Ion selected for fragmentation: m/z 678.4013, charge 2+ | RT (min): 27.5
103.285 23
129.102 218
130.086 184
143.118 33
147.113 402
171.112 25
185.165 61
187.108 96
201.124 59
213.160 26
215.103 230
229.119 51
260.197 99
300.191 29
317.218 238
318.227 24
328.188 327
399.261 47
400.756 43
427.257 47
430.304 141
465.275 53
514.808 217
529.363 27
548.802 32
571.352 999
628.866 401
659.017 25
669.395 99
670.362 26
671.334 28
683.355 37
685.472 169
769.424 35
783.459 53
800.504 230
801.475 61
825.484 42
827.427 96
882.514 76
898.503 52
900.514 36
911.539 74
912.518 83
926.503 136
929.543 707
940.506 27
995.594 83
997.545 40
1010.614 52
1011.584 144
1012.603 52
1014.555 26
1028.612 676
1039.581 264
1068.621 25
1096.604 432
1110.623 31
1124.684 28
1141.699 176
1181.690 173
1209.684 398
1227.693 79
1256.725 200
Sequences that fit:
1. VDIVEDRVLGLK, probability 0.99
Theoretical neutral mass: 1354.7820 Da | Precursor error: +4.4 ppm | Matched intensity: 90% | Backbone bonds with an ion: 11 of 11 | Protein: Argininosuccinate synthase (argG, P61527) | Order not fixed by the main ion series: none
Explained peaks: 129.102 y1-H2O | 130.086 y1-NH3 | 143.118 internal-LG-CO | 147.113 y1 | 171.112 internal-LG | 185.165 internal-IV-CO | 187.108 a2 | 201.124 internal-DI-CO | 213.160 internal-IV | 215.103 b2 | 229.119 internal-DI | 260.197 y2 | 300.191 a3 | 317.218 y3 | 328.188 b3 | 399.261 a4 | 400.756 y7^2 | 427.257 b4 | 430.304 y4 | 465.275 y8^2 | 514.808 y9^2 | 548.802 b10^2 | 571.352 y10^2 | 628.866 y11^2 | 669.395 p-H2O^2 | 685.472 y6 | 800.504 y7 | 827.427 b7 | 898.503 a8 | 911.539 y8-H2O | 912.518 y8-NH3 | 926.503 b8 | 929.543 y8 | 1011.584 y9-NH3 | 1028.612 y9 | 1039.581 b9 | 1096.604 b10 | 1141.699 y10 | 1181.690 a11 | 1209.684 b11 | 1256.725 y11

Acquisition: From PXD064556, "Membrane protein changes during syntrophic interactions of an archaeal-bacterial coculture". The study covers Nitratidesulfovibrio vulgaris str. Hildenborough and Methanococcus maripaludis S2. Sample details: treatment: monoculture; material: whole cells; medium: CCMA medium, anaerobic, 37 °C; time: stationary phase. Digestion protease: trypsin. Data were collected with HCD fragmentation on Orbitrap Exploris 480.